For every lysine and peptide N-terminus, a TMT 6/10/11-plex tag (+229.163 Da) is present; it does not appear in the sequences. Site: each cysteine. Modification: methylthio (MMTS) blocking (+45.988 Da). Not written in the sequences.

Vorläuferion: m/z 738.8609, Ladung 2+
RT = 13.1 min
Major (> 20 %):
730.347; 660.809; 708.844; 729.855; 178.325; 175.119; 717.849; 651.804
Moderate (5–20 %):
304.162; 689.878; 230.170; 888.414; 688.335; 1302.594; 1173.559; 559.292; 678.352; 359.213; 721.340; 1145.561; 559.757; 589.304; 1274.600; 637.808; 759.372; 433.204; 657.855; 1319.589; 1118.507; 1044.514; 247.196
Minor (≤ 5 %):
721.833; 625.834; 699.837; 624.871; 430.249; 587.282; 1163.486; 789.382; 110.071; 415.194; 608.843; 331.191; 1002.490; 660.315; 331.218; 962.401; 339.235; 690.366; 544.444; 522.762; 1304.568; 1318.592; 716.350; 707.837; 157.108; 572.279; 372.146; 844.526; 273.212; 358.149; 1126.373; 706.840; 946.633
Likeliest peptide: EAEEAEREER 99%
PTMs: only the fixed ones | Formula: C56[13C]4H98N17[15N]O25 | Bonds covered: 9 of 9 | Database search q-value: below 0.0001 | From protein: DDRGK domain-containing protein 1 (Ddrgk1, Q80WW9) | Order not shown by the fragments: none
What each peak is: y1 175.119, y2 304.162, y3 433.204, y4 589.304, y6 789.382, y9 1118.507, y9 2+ 559.757, b1 359.213, b2 430.249, b3 559.292, b4 688.335, b5 759.372, b6 888.414, b7 1044.514, b7 2+ 522.762, b8 1173.559, b8 2+ 587.282, b9 1302.594, b9 2+ 651.804, y1-H2O 157.108, y3-H2O 415.194, y4-NH3 572.279, a1 331.218, a8 1145.561, a9 1274.600, precursor-H2O 2+ 729.855, precursor-NH3 2+ 730.347, tag ion 230.170

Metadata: Sample organism: Mus musculus. The sample: strain: C57BL/6J; material: quadriceps muscle; extract: TiO2 phosphopeptide enrichment (acetyl-lysine flow-through); sex: male; mixed groups: young, aged, aged + Corylin, pooled reference. The proteins underwent trypsin digestion. MS instrument: Orbitrap Fusion Lumos.